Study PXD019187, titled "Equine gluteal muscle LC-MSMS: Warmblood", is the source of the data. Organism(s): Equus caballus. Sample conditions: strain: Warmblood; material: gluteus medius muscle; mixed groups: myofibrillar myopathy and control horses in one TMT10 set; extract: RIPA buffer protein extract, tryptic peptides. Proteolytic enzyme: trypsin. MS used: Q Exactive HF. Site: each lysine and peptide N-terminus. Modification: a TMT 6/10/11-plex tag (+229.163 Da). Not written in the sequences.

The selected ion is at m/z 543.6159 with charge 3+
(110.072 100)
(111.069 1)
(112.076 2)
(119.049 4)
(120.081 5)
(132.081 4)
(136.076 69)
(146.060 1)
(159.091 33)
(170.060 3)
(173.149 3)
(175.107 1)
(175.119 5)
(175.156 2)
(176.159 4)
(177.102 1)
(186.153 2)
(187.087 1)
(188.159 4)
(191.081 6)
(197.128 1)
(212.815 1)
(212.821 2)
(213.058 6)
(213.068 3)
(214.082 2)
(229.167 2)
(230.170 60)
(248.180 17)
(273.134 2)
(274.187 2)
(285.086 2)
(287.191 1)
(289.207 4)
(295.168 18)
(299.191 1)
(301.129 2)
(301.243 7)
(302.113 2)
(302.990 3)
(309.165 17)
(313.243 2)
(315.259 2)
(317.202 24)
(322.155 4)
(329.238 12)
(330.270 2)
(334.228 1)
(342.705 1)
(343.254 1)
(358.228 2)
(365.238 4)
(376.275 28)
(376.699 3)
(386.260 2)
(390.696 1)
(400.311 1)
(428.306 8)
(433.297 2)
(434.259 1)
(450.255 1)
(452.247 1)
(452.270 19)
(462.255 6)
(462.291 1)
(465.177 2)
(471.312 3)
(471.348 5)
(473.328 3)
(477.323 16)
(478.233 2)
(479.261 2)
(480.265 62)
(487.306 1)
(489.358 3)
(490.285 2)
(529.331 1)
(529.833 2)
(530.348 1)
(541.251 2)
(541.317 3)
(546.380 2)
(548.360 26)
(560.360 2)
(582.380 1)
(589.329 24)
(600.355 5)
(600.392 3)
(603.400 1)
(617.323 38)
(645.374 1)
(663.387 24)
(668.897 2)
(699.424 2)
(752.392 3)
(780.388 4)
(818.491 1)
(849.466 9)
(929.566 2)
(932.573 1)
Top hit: SYHYWDATK
Certainty: 99%
Competing matches: none
Formula: C71[13C]8H111N15[15N]2O20; Calculated monoisotopic mass: 1627.8400 Da; Error: -8.7 ppm; Matched intensity: 72%; Backbone bonds with an ion: 8 of 8; Neutral mass: 1627.826 Da; Residues the ladder does not order: none
Annotation:
110.072	Imm-H
136.076	Imm-Y
159.091	Imm-W
230.170	intact tag
273.134	int. YH-CO
289.207	a1
301.129	int. YH
302.113	int. WD
309.165	b3++
317.202	b1
376.275	y1
390.696	b4++
452.270	a2
462.255	b2-H2O
465.177	int. YWD
477.323	y2
480.265	b2
530.348	y3-H2O
541.251	b6++
548.360	y3
589.329	a3
617.323	b3
645.374	y4-H2O
663.387	y4
752.392	a4
780.388	b4
849.466	y5